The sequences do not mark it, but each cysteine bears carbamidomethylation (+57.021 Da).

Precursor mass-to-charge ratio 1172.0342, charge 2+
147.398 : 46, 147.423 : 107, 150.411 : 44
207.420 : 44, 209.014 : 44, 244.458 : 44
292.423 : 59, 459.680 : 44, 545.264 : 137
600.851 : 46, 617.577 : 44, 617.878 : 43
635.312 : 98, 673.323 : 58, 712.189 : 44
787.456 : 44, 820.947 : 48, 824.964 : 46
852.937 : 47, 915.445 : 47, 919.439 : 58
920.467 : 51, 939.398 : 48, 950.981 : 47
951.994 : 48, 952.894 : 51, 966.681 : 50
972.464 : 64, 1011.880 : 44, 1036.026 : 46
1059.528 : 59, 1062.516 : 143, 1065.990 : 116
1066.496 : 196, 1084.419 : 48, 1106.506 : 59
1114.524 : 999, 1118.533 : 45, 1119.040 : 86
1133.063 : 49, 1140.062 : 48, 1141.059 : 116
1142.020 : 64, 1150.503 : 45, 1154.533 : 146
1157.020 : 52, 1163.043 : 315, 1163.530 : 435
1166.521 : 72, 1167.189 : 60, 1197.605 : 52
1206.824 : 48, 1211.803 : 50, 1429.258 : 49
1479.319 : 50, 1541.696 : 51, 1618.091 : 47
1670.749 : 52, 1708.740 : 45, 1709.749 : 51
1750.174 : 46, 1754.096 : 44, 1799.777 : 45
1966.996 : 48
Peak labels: y5+ = 545.264; y6+ = 673.323; y8+ = 915.445; y9+ = 1062.516; y19++ = 1065.990; y20++ = 1114.524; b14+ = 1541.696; b15+ = 1670.749; y16-H2O++ = 919.439; y19++ 13C = 1066.496
Possible peptides:
* DPGMSQSHNDLVFLEQPEGSR, 0.90
Precursor error: -2.5 ppm; Cleavages seen: 7 of 20; Residues the ladder does not order: G3-V12, P17-R21

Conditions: Conditions of this sample: run type: standard. Dissociation method: HCD. Source: synthetic peptides.